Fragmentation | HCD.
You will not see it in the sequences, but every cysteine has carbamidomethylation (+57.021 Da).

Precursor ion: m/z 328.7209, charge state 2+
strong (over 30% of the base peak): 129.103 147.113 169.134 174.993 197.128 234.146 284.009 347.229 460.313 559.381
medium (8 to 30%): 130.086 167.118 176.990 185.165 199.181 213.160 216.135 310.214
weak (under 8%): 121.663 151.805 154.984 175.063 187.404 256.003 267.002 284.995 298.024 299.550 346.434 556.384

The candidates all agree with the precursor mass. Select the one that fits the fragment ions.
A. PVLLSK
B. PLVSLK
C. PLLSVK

A

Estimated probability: 98%
Peak assignments:
  147.113 y1
  234.146 y2
  347.229 y3
  460.313 y4
  559.381 y5
  197.128 b2
  310.214 b3
  129.103 y1-H2O
  130.086 y1-NH3
  216.135 y2-H2O
  169.134 a2
  185.165 VL-CO internal
  213.160 VL internal